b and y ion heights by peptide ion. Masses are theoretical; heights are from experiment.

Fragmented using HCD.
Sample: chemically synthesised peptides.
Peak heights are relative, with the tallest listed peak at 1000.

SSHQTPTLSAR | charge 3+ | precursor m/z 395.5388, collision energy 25
167.098: 17 y3++
175.071: 39 b2
175.119: 98 y1
223.640: 47 y4++
246.156: 104 y2
271.122: 43 b5++
312.130: 60 b3
319.648: 124 b6++
322.690: 181 y6++
333.188: 1000 y3
370.172: 113 b7++
426.714: 14 b8++
440.189: 129 b4
446.272: 767 y4
541.237: 372 b5
547.320: 337 y5
638.289: 15 b6
644.373: 168 y6
739.337: 108 b7

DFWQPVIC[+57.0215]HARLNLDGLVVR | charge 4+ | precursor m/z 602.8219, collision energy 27
175.119: 18 y1
263.103: 100 b2
449.182: 53 b3
543.361: 31 y5
545.975: 31 y14+++
584.300: 42 b14+++
611.349: 1000 y16+++
654.035: 29 y17+++
681.902: 42 y12++
716.062: 141 y18+++
761.917: 68 y13++
818.459: 94 y14++
867.993: 27 y15++
916.520: 437 y16++

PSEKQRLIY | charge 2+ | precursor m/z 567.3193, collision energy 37
182.081: 211 y1
185.092: 205 b2
295.165: 54 y2
314.135: 44 b3
363.698: 214 b6++
410.756: 51 y6++
420.240: 202 b7++
476.782: 118 b8++
518.793: 114 y8++
564.350: 110 y4
692.409: 344 y5
726.389: 73 b6
820.504: 492 y6
839.473: 62 b7
949.547: 403 y7
952.557: 20 b8
1036.579: 1000 y8

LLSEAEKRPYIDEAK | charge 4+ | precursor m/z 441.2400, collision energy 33
147.113: 480 y1
218.150: 621 y2
227.175: 113 b2
347.193: 183 y3
440.570: 120 y11+++
462.219: 131 y4
483.584: 45 y12+++
496.264: 95 y8++
512.595: 360 y13+++
550.290: 121 y14+++
560.311: 416 y9++
624.833: 296 y10++
660.351: 891 y11++
708.380: 28 b12++
724.873: 456 y12++
768.389: 1000 y13++
835.420: 128 y7
991.521: 38 y8

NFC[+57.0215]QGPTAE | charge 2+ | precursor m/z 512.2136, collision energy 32
148.060: 1000 y1
219.098: 532 y2
262.119: 170 b2
320.145: 40 y3
417.198: 131 y4
422.149: 194 b3
474.219: 112 y5
550.208: 78 b4
602.278: 16 y6
607.229: 230 b5
704.282: 24 b6
805.330: 49 b7
876.367: 21 b8

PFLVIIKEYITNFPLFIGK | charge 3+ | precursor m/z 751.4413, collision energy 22
147.113: 36 y1
204.134: 265 y2
245.128: 537 b2
317.218: 115 y3
337.715: 51 y6++
358.213: 469 b3
411.250: 43 y7++
457.281: 329 b4
464.287: 61 y4
468.271: 38 y8++
470.797: 59 b8++
518.795: 97 y9++
552.329: 76 b9++
570.365: 240 b5
608.871: 35 b10++
659.394: 64 b11++
674.424: 806 y6
683.449: 355 b6
716.416: 126 b12++
785.437: 166 y13++
789.950: 207 b13++
821.492: 337 y7
838.477: 33 b14++
841.979: 291 y14++
895.019: 42 b15++
898.521: 628 y15++
935.535: 367 y8
940.587: 45 b8
948.056: 646 y16++
968.553: 101 b16++
1004.598: 1000 y17++
1025.095: 76 b17++
1036.583: 433 y9
1078.132: 283 y18++
1103.650: 134 b9
1149.667: 100 y10
1216.734: 96 b10
1312.730: 55 y11
1317.782: 48 b11
1431.825: 37 b12